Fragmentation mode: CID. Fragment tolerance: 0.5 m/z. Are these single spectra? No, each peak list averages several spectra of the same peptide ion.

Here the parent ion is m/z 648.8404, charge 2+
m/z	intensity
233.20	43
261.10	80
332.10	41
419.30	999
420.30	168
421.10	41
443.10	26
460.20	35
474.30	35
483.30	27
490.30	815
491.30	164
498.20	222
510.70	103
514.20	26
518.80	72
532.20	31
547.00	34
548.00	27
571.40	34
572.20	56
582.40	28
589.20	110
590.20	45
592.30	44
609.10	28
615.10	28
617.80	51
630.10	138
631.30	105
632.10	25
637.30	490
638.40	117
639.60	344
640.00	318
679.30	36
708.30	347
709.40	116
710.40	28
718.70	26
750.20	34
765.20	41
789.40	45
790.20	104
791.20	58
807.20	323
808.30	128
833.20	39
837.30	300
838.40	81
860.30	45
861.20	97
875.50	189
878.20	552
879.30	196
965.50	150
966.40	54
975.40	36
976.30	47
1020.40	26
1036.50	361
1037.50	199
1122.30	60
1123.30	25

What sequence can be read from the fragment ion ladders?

Precursor (2+) at m/z 648.8404: neutral mass 1295.666 Da.

y ions read from the C-terminal end; the starting point is water plus a proton (19.018):
y 490.30: +471.28 = residues left unassigned
y 637.30: +147.00 = F
y 708.30: +71.00 = A
y 837.30: +129.00 = E
y 965.50: +128.20 = K/Q
y 1036.50: +71.00 = A
From the last y ion to the intact peptide (MH+): 260.17 = a mass that would fit E + M, or F + L/I, or L/I + M(+15.99), or P + Y

Reading from the N-terminal end, the b series starts at a proton (1.007):
b2 261.10: +260.09 = a mass that would fit E + M, or F + L/I, or L/I + M(+15.99), or P + Y
b3 332.10: +71.00 = A
b4 460.20: +128.10 = K/Q
b5 589.20: +129.00 = E
b7 807.20: +218.00 = a mass that would fit A + F, or A + M(+15.99), or C + D, or M + S
b8 878.20: +71.00 = A
b9 975.40: +97.20 = P
Gap between the last b ion and the whole peptide (MH+, less water): 303.26 = a mass that would fit F + R, or M(+15.99) + R

From these steps alone: [260.09 Da]A(K/Q)EAFAP[303.26 Da].

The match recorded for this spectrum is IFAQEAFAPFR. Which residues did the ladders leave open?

IF weighs 260.152, for the gap of 260.09.
FR weighs 303.170, for the gap of 303.26.
The peptide's calculated mass is 1295.666 Da.

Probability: 99%
What each peak is:
233.20	a2
261.10	b2
332.10	b3
419.30	y3 or y7++
443.10	b4-NH3
460.20	b4
483.30	y8++
490.30	y4
491.30	y4 M+1
518.80	y9++
572.20	b5-NH3
589.20	b5
590.20	b5 M+1
592.30	y10++
637.30	y5
638.40	y5 M+1
639.60	prec-H2O++
708.30	y6
709.40	y6 M+1
789.40	b7-H2O
790.20	b7-NH3
791.20	b7-NH3 M+1
807.20	b7
808.30	b7 M+1
837.30	y7
838.40	y7 M+1
860.30	b8-H2O
878.20	b8
879.30	b8 M+1
965.50	y8
966.40	y8 M+1
975.40	b9
1036.50	y9
1037.50	y9 M+1